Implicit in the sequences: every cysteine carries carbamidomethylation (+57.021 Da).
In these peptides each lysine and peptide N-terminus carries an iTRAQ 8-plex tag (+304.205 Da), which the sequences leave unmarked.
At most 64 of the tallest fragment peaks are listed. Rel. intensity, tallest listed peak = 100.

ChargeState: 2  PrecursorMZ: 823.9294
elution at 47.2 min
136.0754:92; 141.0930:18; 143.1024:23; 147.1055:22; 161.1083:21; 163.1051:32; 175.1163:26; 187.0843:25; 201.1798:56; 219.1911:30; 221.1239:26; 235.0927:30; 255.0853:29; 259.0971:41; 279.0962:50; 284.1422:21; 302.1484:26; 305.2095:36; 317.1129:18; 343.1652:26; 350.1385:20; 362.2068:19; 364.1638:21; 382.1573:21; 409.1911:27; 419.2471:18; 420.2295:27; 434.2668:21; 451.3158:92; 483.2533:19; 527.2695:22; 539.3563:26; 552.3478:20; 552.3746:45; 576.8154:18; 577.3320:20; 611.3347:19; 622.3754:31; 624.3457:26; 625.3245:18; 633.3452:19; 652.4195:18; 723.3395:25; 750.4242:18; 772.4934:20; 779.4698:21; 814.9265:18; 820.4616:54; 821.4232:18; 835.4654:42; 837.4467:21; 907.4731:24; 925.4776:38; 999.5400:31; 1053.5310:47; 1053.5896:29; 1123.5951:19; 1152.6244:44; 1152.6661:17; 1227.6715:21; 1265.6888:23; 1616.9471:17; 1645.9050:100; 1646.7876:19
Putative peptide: GLFTSDQVLFTD 85%
Elemental formula: C68[13C]7H115N16[15N]O24; Intensity explained: 17%; Bonds covered: 6 of 11; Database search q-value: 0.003; Specificity: one end was not made by the enzyme; Residues the ladder does not order: G1-F3, T4-D6, T11-D12
Peak assignments:
1053.5310  b7
1152.6244  b8
925.4776  b6
305.2095  whole tag
622.3754  b3
235.0927  y2
907.4731  b6-H2O
1265.6888  b9
382.1573  y3
814.9265  p-H2O^2+

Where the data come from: This sample is of Arachis hypogaea origin. Sample details: run type: fraction series; material: shell; extract: high-pH reversed-phase peptide fraction; itraq channels: mixed treatment conditions. The proteins were cleaved with trypsin. Recorded on TripleTOF 5600.